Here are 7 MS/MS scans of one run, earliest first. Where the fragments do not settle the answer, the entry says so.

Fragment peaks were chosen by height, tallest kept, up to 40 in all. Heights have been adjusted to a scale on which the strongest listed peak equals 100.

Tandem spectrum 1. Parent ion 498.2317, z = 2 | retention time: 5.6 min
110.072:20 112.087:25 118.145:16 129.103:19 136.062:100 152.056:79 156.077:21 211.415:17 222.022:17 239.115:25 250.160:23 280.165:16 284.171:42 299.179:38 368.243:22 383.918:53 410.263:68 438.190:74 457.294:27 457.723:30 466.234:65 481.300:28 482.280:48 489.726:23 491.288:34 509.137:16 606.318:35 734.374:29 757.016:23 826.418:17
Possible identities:
  M[Oxidation]NQDSTRK (0.75)
  other (0.25)
Peak identities: 466.234 -> prec-CH4SO++; 606.318 -> y5+; 491.288 -> y4+; 734.374 -> y6+; 112.087 -> Imm-R-NH3; 489.726 -> prec-NH3++; 129.103 -> y1-H2O+

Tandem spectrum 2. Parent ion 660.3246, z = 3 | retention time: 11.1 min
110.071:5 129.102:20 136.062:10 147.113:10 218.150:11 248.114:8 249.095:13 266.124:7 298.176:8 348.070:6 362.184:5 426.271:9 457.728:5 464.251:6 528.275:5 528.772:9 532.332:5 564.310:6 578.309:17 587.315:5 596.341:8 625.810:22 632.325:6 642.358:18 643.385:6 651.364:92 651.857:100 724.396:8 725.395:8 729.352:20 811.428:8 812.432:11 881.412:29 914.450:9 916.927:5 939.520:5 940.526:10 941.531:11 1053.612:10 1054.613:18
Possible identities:
  ISRAEGDLRENGGYQDAK (0.60)
  other (0.40)
Peak identities: 881.412 -> b16++; 625.810 -> y11++; 729.352 -> b7+; 129.102 -> y1-H2O+; 218.150 -> y2+; 147.113 -> y1+; 916.927 -> b17++

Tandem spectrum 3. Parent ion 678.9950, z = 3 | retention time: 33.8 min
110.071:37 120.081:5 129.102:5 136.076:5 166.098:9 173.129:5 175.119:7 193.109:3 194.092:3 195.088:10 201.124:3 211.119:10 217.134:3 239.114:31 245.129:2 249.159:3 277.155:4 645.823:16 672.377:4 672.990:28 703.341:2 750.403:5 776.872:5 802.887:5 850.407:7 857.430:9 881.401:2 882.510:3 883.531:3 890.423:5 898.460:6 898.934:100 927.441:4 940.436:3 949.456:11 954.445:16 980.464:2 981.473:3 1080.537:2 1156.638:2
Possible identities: no peptide assigned

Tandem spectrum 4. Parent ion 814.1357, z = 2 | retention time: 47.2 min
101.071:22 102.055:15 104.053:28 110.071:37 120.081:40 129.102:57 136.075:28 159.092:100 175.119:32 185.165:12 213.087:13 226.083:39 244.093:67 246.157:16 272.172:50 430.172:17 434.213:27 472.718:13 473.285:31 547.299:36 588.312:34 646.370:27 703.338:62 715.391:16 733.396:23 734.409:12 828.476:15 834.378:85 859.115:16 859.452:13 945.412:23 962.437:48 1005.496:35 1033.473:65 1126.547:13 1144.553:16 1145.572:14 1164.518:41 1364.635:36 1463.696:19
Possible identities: unknown
Part of the spectrum fits: ENWPGAAHLVSIMAQMDDNIAR, charge 3, m/z 813.73; its peaks: 175.119 -> y1+; 244.093 -> b2+; 246.157 -> y2+; 430.172 -> b3+; 473.285 -> y4+; 588.312 -> y5+; 703.338 -> y6+; 834.378 -> y7+; 962.437 -> y8+; 1033.473 -> y9+; 1164.518 -> y10+; 1364.635 -> y12+; 1463.696 -> y13+

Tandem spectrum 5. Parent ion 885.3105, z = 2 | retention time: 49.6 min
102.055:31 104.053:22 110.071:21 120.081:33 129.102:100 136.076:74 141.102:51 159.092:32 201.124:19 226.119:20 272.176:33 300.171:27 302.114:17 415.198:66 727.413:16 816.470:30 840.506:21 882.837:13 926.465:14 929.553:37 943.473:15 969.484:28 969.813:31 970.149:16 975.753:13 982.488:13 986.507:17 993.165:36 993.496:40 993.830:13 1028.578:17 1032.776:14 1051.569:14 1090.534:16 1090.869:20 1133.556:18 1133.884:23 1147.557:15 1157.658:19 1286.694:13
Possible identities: no reliable match

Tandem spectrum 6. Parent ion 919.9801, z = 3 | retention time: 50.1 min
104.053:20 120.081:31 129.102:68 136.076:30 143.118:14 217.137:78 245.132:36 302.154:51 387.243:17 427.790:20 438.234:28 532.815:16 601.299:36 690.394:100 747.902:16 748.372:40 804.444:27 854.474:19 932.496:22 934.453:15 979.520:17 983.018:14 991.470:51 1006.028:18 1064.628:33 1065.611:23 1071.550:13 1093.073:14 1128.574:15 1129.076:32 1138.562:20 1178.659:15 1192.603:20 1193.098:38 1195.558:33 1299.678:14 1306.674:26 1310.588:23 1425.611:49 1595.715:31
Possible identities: unassigned
Part of the spectrum fits: MLGLDDGFGWFYYQK, charge 2, m/z 920.43; its peaks: 245.132 -> b2+; 302.154 -> b3+; 438.234 -> y3+; 601.299 -> y4+; 748.372 -> y5+; 991.470 -> y7+; 1195.558 -> y9+; 1310.588 -> y10+; 1425.611 -> y11+; 1595.715 -> y13+

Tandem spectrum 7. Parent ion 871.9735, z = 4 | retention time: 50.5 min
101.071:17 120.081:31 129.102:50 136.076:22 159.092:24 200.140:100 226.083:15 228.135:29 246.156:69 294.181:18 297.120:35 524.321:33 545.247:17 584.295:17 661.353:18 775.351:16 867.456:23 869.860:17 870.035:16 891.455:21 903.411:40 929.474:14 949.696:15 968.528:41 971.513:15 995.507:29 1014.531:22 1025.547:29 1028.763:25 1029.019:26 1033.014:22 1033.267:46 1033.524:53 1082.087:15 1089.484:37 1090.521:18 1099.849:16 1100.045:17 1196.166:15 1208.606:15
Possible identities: no reliable match

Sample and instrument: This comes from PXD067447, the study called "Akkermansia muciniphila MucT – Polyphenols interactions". The sample material stems from Akkermansia muciniphila ATCC BAA-835. Sample details: strain: MucT (ATCC BAA-835); material: cells; medium: basal medium; treatment: vehicle control; time: 12 h. Enzymatic digestion was performed using trypsin. Instrument and fragmentation method: Orbitrap Exploris 480, HCD.